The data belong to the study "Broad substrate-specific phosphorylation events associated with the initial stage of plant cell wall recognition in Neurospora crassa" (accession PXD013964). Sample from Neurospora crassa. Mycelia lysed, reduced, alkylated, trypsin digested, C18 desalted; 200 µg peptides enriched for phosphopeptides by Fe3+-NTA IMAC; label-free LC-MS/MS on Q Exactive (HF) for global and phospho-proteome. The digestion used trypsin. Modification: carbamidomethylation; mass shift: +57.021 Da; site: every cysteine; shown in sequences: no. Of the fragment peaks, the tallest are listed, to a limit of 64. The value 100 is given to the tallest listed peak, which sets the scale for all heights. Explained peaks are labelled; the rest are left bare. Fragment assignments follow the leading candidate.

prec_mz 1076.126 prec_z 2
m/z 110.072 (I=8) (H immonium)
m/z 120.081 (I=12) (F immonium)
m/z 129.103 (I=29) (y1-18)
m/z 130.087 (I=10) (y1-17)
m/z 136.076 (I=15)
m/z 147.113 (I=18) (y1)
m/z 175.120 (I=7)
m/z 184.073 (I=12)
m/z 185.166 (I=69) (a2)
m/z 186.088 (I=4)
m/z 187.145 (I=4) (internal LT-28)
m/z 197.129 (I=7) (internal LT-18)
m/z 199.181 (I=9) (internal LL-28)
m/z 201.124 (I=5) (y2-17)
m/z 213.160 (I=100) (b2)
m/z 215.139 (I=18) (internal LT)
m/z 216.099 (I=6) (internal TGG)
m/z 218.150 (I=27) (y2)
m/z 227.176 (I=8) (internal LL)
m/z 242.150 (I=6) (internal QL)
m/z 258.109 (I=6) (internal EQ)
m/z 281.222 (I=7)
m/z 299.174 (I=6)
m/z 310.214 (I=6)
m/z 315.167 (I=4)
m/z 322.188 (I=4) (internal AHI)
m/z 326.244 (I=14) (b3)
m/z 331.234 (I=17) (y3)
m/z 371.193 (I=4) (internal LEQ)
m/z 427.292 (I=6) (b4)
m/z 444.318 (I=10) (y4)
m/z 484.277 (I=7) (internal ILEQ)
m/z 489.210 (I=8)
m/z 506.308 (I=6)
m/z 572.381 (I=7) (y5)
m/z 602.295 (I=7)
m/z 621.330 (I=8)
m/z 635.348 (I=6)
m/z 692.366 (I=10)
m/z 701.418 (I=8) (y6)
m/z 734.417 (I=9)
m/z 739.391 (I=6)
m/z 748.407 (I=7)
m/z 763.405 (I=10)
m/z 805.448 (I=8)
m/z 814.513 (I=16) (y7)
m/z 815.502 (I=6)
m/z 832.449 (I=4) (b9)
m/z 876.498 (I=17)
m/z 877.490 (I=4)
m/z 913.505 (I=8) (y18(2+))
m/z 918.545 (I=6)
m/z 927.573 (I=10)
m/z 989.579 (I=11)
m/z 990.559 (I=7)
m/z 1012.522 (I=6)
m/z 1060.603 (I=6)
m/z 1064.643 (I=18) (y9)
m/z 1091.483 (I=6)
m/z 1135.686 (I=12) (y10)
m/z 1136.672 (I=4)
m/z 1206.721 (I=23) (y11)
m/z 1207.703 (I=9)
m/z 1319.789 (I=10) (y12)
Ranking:
#1 VLLTGGSGFIAAHILEQLLAK - near certain, 99%
Modified residues: none
Protein match: Ketoreductase (NCU03358, Q7RXD8)
Protein's organism: Neurospora crassa
Observed mass: 2150.237 Da
Order taken from the database: V1-L2, G5-F9, H13-I14